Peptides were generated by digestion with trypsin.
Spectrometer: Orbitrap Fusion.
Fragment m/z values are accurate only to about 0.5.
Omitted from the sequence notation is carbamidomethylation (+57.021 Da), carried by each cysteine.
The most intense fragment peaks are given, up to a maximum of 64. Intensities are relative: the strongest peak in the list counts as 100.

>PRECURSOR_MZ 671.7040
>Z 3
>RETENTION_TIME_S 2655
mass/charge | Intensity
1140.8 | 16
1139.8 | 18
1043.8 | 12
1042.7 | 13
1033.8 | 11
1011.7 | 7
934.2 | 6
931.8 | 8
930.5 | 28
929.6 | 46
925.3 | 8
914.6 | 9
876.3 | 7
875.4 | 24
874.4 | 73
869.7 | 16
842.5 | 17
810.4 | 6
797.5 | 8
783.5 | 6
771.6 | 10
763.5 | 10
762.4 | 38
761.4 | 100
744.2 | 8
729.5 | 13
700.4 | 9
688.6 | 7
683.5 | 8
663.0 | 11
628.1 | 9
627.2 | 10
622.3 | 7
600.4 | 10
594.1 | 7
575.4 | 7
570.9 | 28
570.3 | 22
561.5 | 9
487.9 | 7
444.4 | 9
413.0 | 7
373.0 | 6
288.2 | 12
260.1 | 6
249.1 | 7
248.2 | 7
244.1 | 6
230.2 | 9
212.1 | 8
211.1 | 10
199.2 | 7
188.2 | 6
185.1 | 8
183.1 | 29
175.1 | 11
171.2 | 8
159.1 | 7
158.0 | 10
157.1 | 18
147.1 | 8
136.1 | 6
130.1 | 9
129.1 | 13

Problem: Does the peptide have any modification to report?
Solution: No, there is none to report.

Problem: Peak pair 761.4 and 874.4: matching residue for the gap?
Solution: Delta = 113.0; match: leucine or isoleucine (L/I) (residue mass 113.1).

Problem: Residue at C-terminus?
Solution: K (lysine).

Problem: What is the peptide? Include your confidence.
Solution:
- RVSTSDDLPISLERPVTK	very strong

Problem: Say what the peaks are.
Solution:
- b7, 761.4
- b8, 874.4
- y8, 929.6
- b7 M+1, 762.4
- y8 M+1, 930.5
- b8 M+1, 875.4
- y10^2, 570.3
- y10, 1139.8
- y7, 842.5
- y10 M+1, 1140.8
- y9, 1042.7
- a1 or y1-H2O, 129.1
- y6, 729.5
- y11^2, 627.2
- y5, 600.4
- y10-H2O^2, 561.5
- y4 or b4, 444.4
- y2-H2O, 230.2
- y1, 147.1
- y2, 248.2
- b17^2, 934.2

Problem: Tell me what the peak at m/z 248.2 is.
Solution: Peak at m/z 248.2, assigned y2: the last 2 residues (TK), charge 1+.

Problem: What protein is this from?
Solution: tRNA (guanine-N(7)-)-methyltransferase (trmB, I7G1F8), residues 222 to 239.

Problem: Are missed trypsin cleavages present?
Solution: 1, C-terminal to R1.

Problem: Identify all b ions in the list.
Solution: b7, b8 and b17.